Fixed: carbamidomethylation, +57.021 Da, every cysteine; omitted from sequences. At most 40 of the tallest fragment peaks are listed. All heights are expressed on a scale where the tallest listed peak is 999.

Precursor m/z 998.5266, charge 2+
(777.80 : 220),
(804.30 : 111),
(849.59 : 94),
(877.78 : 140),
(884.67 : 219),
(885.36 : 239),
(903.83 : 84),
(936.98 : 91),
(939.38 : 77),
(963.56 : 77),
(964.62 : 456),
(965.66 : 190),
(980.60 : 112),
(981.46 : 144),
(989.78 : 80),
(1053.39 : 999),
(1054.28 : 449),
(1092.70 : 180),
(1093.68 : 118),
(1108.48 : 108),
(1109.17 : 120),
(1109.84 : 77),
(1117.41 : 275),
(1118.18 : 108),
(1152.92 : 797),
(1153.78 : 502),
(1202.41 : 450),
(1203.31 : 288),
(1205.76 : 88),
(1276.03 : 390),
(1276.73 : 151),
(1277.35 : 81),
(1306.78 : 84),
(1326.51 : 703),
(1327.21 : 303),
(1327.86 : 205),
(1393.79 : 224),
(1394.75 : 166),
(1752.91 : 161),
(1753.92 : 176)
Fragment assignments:
- 964.62: y8
- 1092.70: y9
- 1205.76: y10
- 1306.78: y11
- 1393.79: y12
- 804.30: y15++
- 1753.92: y16
- 877.78: y16++
- 1752.91: b16
- 989.78: parent-H2O++
- 965.66: y8 13C
- 1093.68: y9 13C
- 1394.75: y12 13C
Proposed sequence: ELFGGVSTLKPLESYMPK - 90%
Modifications: none
Molecular formula: C92H146N20O27S
Monoisotopic mass: 1995.0387 Da
Explained intensity: 23%
Bond coverage: 8 of 17
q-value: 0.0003
From protein: Uncharacterized protein (CHLRE_06g308850v5, A0A2K3DRI2)
Protein positions: 114-131
Stretches of unproven order: E1-L2, G4-V6, P11-M16, P17-K18

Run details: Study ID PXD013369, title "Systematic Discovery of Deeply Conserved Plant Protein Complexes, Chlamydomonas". Organism: Chlamydomonas reinhardtii. Recorded for this sample: run type: fraction series; material: whole cells; fraction: 50. Protease used: trypsin. Precursors were fragmented using CID. Fragment masses are of low resolution, good to about 0.5 m/z.